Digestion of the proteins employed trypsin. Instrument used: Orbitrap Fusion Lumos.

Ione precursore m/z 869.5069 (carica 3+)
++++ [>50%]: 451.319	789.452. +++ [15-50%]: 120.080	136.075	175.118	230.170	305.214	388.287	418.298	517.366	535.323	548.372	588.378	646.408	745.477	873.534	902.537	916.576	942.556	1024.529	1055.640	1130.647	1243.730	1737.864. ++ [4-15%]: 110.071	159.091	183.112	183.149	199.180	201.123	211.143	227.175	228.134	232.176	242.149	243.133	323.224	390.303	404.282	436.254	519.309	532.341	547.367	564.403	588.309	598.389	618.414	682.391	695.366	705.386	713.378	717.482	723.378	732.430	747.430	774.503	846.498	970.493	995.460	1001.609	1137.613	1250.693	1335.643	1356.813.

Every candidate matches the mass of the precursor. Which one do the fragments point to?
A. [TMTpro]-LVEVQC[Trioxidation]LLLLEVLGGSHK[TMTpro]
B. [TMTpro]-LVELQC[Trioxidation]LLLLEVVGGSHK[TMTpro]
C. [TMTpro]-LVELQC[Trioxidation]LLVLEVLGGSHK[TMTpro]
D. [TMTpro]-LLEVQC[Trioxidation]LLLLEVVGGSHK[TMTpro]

Choice A, [TMTpro]-LVEVQC[Trioxidation]LLLLEVLGGSHK[TMTpro].

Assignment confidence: very likely, 90%
Labelled peaks:
110.071	imm(H)
199.180	int. LL-CO
227.175	int. LL
228.134	int. VQ
243.133	int. LE
305.214	intact tag
390.303	a1
418.298	b1
451.319	y1
517.366	b2
588.378	y2
618.414	a3
646.408	b3
717.482	a4
732.430	y4
745.477	b4
789.452	y5
873.534	b5
902.537	y6
1001.609	y7
1024.529	b6
1130.647	y8
1137.613	b7
1243.730	y9
1250.693	b8
1356.813	y10